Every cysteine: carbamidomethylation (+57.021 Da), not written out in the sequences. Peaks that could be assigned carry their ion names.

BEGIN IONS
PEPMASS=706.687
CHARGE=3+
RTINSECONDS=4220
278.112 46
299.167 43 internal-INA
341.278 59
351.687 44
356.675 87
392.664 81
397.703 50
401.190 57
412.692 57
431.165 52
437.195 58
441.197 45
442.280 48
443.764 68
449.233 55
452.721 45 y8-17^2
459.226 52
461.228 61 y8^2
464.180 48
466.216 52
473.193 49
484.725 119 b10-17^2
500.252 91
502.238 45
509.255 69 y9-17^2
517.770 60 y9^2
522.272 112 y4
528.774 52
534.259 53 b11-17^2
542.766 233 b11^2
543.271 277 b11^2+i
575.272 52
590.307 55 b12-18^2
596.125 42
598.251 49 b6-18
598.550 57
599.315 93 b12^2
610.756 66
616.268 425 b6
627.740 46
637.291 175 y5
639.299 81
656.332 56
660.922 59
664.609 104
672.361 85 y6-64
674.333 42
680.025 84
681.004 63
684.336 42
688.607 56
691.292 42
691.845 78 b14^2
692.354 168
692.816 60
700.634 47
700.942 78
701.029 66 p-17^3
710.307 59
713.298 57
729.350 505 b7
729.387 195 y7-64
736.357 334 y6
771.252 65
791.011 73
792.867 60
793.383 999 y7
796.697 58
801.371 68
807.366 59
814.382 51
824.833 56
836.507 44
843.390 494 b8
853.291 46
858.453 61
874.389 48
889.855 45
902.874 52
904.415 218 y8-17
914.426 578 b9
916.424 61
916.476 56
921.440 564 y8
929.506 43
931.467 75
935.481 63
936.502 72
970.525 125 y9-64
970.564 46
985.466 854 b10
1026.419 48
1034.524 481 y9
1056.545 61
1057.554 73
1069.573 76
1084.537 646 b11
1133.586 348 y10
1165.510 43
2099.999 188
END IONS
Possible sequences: {"DRGATDINAAVLQGVDM[+15.9949]ISR": "99%"}
Theoretical neutral mass: 2117.0535 Da | Explained intensity: 67% | Cleavages seen: 11 of 19

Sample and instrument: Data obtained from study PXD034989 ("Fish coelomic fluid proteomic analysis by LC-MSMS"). Peptides were generated by digestion with trypsin. Mass spectrometer used: timsTOF Pro.